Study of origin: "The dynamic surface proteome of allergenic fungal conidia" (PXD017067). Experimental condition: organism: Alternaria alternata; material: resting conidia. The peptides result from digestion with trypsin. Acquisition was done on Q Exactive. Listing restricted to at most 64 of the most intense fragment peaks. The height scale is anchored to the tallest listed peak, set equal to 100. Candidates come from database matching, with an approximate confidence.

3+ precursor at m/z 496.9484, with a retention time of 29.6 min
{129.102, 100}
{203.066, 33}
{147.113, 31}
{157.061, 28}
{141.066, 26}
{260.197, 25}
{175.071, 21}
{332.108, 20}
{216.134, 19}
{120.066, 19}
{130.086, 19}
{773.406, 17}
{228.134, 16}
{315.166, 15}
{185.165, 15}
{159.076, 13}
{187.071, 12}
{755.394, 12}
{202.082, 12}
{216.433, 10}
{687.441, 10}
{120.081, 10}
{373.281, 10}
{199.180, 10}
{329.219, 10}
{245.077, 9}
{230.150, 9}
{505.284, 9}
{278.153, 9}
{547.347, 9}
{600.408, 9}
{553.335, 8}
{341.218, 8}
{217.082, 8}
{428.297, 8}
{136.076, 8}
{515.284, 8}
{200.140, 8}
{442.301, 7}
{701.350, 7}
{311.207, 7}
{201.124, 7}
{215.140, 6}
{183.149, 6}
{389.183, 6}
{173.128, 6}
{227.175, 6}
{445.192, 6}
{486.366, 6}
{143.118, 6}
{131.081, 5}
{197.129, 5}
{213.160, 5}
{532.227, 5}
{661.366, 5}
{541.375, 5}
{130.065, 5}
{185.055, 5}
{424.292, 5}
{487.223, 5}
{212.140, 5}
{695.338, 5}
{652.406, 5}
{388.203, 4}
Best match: ADTKGLDTSNLIIK
Confidence: 0.99
Other contenders: none in contention
Modifications: none
Formula: C64H113N17O23
Calculated monoisotopic mass: 1487.8195 Da
Intensity explained: 31%
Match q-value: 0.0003
Neutral mass: 1487.823 Da
Order not shown by the fragments: A1-D2, T3-D7
Identified fragments: 147.11 y1 | 260.20 y2 | 373.28 y3 | 486.37 y4 | 600.41 y5 | 687.44 y6 | 187.07 b2 | 701.35 b7 | 129.10 y1-H2O | 130.09 y1-NH3 | 159.08 a2